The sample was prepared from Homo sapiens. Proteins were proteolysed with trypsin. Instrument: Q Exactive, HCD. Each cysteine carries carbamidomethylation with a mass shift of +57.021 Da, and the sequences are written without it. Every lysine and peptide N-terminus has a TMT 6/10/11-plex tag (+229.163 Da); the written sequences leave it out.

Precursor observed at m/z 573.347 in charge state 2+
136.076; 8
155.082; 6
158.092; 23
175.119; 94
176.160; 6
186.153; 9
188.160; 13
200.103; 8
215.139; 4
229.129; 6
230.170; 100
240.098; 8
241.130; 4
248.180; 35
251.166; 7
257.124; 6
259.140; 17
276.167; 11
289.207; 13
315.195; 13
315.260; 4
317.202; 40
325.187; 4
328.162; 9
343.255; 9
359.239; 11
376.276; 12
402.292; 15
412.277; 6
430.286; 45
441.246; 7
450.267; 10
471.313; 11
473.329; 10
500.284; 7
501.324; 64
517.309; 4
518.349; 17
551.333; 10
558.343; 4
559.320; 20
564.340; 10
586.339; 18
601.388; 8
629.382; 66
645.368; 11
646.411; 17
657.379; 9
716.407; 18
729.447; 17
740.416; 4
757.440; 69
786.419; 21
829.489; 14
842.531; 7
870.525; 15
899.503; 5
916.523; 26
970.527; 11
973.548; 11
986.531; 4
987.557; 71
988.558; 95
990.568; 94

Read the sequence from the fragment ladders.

In neutral form, the 2+ precursor at m/z 573.347 has a mass of 1144.679 Da.

From the C-terminus, the y series, with water plus one proton (19.018) as its origin:
y1 175.119: +156.101 = R
y2 276.167: +101.048 = T
y4 517.309: +241.142 = tentatively L/I + Q, order unknown
y5 645.368: +128.059 = Q
y6 716.407: +71.039 = A
y7 829.489: +113.082 = L/I
Remainder from the last y ion to MH+: 316.20 = S with the terminal +229.16

b ladder as read from the N-terminus, with a proton (1.007) as the base:
b1 317.202: +316.195 = S with the terminal +229.16
b2 430.286: +113.084 = L/I
b3 501.324: +71.038 = A
b4 629.382: +128.058 = Q
b5 757.440: +128.058 = Q
b6 870.525: +113.085 = L/I
Gap from the last b ion to MH+ - H2O: 257.15 = tentatively R + T, order unknown

The peptide in the match is SLAQQLTR, at 1144.677 Da by calculation. The mass differences alone cannot distinguish L from I.

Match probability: 99%
Peak assignments: 175.119 = y_1 +R | 276.167 = y_2 +T | 517.309 = y_4 +QL | 645.368 = y_5 +Q | 716.407 = y_6 +A | 829.489 = y_7 +L | 317.202 = b_1 +S | 430.286 = b_2 +L | 501.324 = b_3 +A | 629.382 = b_4 +Q | 757.440 = b_5 +Q | 870.525 = b_6 +L | 158.092 = y_1-NH3 | 259.140 = y_2-NH3 | 500.284 = y_4-NH3 | 412.277 = b_2-H2O | 740.416 = b_5-NH3 | 289.207 = a_1 | 402.292 = a_2 | 473.329 = a_3 | 601.388 = a_4 | 729.447 = a_5 | 842.531 = a_6 | 564.340 = precursor-H2O++ | 200.103 = internal-AQ | 215.139 = internal-LT | 229.129 = internal-QQ-CO | 257.124 = internal-QQ | 328.162 = internal-AQQ | 441.246 = internal-LAQQ | 230.170 = whole tag